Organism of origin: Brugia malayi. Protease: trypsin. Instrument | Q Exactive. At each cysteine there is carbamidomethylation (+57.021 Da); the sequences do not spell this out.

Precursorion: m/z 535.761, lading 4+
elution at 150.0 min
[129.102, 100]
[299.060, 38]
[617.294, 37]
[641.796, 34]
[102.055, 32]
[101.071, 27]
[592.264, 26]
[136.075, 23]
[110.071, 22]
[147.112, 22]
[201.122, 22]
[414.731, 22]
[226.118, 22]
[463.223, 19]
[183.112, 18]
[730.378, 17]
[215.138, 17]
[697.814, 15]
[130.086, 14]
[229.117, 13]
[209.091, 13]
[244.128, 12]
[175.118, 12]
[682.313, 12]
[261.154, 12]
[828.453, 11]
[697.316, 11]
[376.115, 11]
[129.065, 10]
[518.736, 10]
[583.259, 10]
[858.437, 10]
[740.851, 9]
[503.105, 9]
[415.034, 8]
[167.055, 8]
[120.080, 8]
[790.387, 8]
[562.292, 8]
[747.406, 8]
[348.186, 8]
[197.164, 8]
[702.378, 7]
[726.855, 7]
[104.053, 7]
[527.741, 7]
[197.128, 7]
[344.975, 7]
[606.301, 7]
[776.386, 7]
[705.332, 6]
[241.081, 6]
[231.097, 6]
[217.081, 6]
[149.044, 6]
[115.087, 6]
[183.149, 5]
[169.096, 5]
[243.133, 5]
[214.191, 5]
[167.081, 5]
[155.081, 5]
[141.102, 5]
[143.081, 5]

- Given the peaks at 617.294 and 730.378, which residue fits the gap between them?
  Spacing 113.084 -> leucine or isoleucine (L/I), residue mass 113.084.

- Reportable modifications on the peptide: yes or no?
  None.

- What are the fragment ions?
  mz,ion
101.07,imm Q
102.06,imm E
104.05,imm M
129.10,y1-H2O
130.09,y1-NH3
136.08,imm Y
147.11,y1
214.19,a2
244.13,y2-NH3
261.15,y2
348.19,y3
376.12,int. MED
463.22,y8++
518.74,y9-H2O++
527.74,y9++
583.26,y10-H2O++
592.26,y10++
617.29,b5
641.80,y11++
682.31,y6
697.32,y12-NH3++
697.81,y12-NH3++ 13C
702.38,a6
730.38,b6
858.44,b7

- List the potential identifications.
  1) KLMEDLQVEEDKGNYSNK, probability 0.99

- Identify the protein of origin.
  BMA-UNC-54 (bma-unc-54.2, A0A0K0JD94), residues 1012 to 1029.

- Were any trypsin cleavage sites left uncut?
  2, after K1 and K12.

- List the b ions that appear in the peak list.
  b5, b6 and b7.

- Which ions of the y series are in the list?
  y1, y2, y3, y6, y8, y9, y10 and y11.